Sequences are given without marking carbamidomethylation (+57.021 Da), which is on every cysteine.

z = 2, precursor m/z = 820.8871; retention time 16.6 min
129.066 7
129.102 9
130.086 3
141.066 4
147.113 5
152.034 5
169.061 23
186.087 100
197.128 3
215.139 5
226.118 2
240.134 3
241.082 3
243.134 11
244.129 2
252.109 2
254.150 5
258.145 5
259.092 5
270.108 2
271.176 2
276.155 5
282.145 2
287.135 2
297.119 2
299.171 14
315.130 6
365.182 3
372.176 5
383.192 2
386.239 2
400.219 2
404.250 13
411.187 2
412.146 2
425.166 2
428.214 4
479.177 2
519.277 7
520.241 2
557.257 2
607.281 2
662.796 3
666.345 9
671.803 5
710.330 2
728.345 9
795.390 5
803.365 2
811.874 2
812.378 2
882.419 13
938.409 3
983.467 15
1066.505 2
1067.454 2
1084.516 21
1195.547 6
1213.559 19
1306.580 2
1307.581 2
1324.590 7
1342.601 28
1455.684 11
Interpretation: GQIEETTSEFDKEK [0.99]
Theoretical neutral mass: 1639.7577 Da
Precursor mass error: +1.2 ppm
Backbone bonds with an ion: 12 of 13
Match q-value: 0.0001
Precursor neutral mass: 1639.760 Da
Order not fixed by the main ion series: G1-Q2
Assignments:
147.113: y_1
276.155: y_2
404.250: y_3
519.277: y_4
666.345: y_5
795.390: y_6
882.419: y_7
983.467: y_8
1084.516: y_9
1213.559: y_10
607.281: y_10 2+
1342.601: y_11
671.803: y_11 2+
1455.684: y_12
728.345: y_12 2+
186.087: b_2
299.171: b_3
428.214: b_4
557.257: b_5
129.102: y_1-H2O
130.086: y_1-NH3
258.145: y_2-H2O
386.239: y_3-H2O
1066.505: y_9-H2O
1195.547: y_10-H2O
1324.590: y_11-H2O
662.796: y_11-H2O 2+
169.061: b_2-NH3
282.145: b_3-NH3
411.187: b_4-NH3
271.176: a_3
400.219: a_4
811.874: precursor-H2O 2+
812.378: precursor-NH3 2+
215.139: int. IE-CO
241.082: int. EE-H2O
243.134: int. IE
244.129: int. DK
259.092: int. EE
372.176: int. IEE
479.177: int. SEFD
520.241: int. EFDK

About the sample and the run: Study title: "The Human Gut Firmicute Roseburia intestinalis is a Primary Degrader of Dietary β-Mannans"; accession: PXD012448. The sample is from Roseburia intestinalis L1-82. The study asks how the gut Firmicute Roseburia intestinalis degrades dietary β-mannans. Cultures grown on YCFA with glucose or acetylated galactoglucomannan (AcGGM) as sole carbon source were compared by label-free proteomics of gel-fractionated proteins. Sample conditions: strain: L1-82; genome: PRJNA30005; medium: YCFA with 0.5% glucose; time: mid-exponential phase. Protein digestion was performed with trypsin. Setup: Q Exactive, HCD.